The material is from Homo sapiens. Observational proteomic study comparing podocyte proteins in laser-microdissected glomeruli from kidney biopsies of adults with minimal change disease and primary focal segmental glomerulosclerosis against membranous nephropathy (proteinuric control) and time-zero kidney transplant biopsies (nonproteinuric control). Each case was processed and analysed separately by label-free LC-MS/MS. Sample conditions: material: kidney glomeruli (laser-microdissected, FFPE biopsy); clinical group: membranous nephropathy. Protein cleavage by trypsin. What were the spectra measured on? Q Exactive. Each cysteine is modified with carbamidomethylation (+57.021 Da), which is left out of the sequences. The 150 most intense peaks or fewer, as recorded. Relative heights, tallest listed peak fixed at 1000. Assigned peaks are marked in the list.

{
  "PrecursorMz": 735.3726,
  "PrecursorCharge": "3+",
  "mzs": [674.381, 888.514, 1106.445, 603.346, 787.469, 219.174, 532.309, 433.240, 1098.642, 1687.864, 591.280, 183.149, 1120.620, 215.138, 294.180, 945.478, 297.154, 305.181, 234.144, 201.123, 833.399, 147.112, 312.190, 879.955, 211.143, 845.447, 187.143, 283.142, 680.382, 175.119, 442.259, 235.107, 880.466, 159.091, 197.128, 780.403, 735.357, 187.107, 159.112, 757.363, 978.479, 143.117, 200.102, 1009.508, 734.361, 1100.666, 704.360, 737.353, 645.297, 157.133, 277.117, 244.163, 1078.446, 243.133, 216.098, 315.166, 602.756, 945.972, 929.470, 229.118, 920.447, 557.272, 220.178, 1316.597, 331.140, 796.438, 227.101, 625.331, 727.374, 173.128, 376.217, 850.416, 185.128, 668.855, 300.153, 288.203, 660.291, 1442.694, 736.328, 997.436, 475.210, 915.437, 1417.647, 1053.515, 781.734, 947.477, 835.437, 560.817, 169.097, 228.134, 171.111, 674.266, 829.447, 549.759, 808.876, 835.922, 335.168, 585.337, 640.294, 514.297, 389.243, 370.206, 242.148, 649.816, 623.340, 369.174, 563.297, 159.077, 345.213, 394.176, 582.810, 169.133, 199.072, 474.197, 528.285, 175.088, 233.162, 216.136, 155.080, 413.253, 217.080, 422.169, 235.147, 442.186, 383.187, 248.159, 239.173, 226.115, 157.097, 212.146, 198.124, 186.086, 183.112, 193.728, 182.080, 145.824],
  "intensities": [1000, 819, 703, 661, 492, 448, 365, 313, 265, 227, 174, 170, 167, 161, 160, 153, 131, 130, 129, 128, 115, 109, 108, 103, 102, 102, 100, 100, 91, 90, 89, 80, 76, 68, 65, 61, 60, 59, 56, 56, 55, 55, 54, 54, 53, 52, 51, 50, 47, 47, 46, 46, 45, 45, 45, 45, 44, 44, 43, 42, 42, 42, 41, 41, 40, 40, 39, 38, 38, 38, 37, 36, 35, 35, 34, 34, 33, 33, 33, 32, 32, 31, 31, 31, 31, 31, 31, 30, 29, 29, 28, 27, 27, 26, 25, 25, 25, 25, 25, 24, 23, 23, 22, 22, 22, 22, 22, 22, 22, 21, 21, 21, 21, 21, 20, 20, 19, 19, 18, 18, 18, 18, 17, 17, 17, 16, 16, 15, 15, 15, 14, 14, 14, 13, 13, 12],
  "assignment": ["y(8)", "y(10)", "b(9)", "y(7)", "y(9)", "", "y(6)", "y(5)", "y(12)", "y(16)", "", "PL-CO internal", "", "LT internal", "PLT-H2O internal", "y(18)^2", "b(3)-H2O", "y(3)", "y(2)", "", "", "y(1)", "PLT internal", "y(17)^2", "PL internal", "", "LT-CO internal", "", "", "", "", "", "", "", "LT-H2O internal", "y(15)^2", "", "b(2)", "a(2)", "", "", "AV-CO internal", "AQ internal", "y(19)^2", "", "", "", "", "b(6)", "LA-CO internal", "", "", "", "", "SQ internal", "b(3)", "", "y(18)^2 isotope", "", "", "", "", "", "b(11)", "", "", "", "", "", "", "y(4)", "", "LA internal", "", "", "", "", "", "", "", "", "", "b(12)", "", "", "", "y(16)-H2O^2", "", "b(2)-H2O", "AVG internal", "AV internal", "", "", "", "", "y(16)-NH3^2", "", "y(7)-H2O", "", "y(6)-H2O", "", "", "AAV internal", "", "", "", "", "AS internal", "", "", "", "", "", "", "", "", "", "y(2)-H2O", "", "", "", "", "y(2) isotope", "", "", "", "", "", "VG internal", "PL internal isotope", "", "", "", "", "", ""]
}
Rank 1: VSQMAQYFEPLTLAAVGAASK + a sodium ion in place of a proton (+21.982 Da) (site open) - 90%
Protein: Talin-1 (TLN1, Q9Y490)
Residues: 1731-1751
Organism: Homo sapiens
Measured neutral mass: 2203.096 Da